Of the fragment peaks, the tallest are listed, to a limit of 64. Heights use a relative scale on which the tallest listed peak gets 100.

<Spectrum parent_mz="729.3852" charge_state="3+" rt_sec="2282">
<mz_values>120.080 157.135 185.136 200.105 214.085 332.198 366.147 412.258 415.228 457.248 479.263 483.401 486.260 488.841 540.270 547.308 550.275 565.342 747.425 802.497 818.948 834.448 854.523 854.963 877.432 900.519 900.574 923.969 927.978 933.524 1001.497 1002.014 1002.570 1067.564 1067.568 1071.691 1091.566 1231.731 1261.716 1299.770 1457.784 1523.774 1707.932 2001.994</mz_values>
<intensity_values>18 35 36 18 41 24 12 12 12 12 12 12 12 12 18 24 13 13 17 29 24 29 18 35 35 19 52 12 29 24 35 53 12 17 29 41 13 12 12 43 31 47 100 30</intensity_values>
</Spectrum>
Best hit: AIFM[+15.9949]ALFTAHPEYIGLFTK - 90%
Modified residues: oxidation on M4
Chemical formula: C106H156N22O26S
Calculated monoisotopic mass: 2185.1282 Da
Error: +2.6 ppm
Bond coverage: 7 of 18
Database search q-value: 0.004
Source protein: Globin (X801_09534, A0A1S8WJQ1)
Position in protein: 32-50
Taxon: Opisthorchis viverrini
Precursor neutral mass: 2185.134 Da
Assigned peaks: Imm-F = 120.08 | a2 = 157.14 | b3 = 332.20 | FM[+15.9949]A internal = 366.15 | b5 = 550.28 | y5 = 565.34 | y14(2+) = 818.95 | y16(2+) = 927.98 | y17(2+) = 1001.50 | y9 = 1067.57 | y13 = 1523.77 | y15 = 1707.93 | y17 = 2001.99

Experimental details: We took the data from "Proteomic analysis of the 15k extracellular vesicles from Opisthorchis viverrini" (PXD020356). The analysed material came from Opisthorchis viverrini. The sample: material: extracellular vesicles pelleting at 15,000 g (microvesicles); extract: EV cargo (luminal) proteins. Protein cleavage by trypsin. Acquisition instrument: TripleTOF 6600.